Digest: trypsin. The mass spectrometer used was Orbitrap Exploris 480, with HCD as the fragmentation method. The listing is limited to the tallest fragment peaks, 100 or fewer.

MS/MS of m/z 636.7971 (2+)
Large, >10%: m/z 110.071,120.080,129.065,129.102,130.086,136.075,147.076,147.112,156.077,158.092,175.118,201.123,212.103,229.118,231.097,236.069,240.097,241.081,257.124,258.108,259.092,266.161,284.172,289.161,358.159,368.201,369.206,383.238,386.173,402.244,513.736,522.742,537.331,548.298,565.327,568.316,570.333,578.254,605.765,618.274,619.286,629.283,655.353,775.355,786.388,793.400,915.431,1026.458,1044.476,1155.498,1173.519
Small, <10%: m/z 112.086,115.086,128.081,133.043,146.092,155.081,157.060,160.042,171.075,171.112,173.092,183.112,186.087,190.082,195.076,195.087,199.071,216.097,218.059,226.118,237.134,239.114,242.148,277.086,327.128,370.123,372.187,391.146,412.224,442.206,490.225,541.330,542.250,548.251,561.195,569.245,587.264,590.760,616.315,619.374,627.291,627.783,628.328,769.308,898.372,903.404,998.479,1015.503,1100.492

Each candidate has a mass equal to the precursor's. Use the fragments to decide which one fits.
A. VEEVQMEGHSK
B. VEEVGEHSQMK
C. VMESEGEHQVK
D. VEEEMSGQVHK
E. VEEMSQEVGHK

Candidate D. Matches among the b and y ions: 8 for A, 8 for B, 3 for C, 13 for D and 9 for E.

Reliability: very strong
Annotated peaks:
mz,ion
147.112,y1
284.172,y2
383.238,y3
568.316,y5
655.353,y6
786.388,y7
915.431,y8
1044.476,y9
522.742,y9^2+
1173.519,y10
587.264,y10^2+
229.118,b2
358.159,b3
129.102,y1-18
130.086,y1-17
266.161,y2-18
1026.458,y9-18
513.736,y9-18^2+
1155.498,y10-18
578.254,y10-18^2+
201.123,a2
372.187,int(SGQV)
110.071,immonium H